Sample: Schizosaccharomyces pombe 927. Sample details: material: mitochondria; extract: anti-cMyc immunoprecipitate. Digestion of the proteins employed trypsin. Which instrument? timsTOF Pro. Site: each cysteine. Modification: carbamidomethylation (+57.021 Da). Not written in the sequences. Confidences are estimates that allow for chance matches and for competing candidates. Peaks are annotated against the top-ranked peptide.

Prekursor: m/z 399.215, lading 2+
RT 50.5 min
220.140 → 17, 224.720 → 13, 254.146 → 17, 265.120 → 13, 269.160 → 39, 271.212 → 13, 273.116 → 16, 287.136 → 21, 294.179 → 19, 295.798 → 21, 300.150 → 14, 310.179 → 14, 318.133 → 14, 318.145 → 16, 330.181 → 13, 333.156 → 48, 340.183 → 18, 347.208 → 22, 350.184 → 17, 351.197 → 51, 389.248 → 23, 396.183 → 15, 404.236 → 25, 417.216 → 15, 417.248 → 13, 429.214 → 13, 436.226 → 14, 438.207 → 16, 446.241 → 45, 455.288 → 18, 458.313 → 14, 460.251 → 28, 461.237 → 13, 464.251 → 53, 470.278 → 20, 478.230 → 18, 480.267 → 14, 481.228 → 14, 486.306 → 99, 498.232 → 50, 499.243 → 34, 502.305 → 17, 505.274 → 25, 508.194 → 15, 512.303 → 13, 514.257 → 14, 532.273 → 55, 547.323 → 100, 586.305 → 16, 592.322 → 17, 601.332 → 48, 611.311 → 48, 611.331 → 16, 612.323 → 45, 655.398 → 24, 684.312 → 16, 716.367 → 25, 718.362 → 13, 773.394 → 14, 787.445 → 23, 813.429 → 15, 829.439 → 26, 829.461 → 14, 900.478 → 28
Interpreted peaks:
y2: 294.179
y3: 351.197
y4: 498.232
y5: 611.331
y5-CH4SO: 547.323
b4-H2O: 429.214
Likeliest peptide: SVLM(ox)GKF
Certainty: 90%
Matched intensity: 16%
Bond coverage: 4 of 6
Protein: C-8 sterol isomerase erg2 (erg2, P87113)
Residues: 213-219
Neutral mass: 796.415 Da
Residues the ladder does not order: S1-V2, K6-F7